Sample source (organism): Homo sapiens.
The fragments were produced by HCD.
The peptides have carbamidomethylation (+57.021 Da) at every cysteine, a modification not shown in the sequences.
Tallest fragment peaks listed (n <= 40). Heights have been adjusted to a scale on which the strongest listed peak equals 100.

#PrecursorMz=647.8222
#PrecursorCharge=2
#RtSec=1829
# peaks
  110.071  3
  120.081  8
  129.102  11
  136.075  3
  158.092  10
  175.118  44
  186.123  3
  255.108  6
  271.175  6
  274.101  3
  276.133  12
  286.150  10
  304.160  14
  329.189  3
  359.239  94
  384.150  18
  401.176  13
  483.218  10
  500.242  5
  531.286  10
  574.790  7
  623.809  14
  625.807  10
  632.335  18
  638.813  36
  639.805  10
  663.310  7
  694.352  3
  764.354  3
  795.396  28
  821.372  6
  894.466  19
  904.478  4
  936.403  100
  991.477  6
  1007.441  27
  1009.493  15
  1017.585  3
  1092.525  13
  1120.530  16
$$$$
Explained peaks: y1 = 175.118, y3 = 359.239, y5 = 531.286, y6 = 632.335, y7 = 795.396, y8 = 894.466, y9 = 1009.493, b2 = 286.150, b3 = 401.176, b4 = 500.242, b5 = 663.310, b6 = 764.354, b7 = 821.372, b8 = 936.403, b9 = 1007.441, b10 = 1120.530, y1-17 = 158.092, y2-17 = 271.175, y9-18 = 991.477, y10-17^2 = 574.790, b3-17 = 384.150, b4-17 = 483.218, a10 = 1092.525, precursor-18^2 = 638.813, int(TGD) = 274.101, immonium Y = 136.075
Putative IDs:
* ERDVYTGDALR (0.99)
Modifications: none; Mass error: -1.1 ppm; Explained intensity: 84%; Bonds covered: 9 of 10; Taxon: Homo sapiens; Precursor neutral mass: 1293.630 Da; Order not shown by the fragments: E1-R2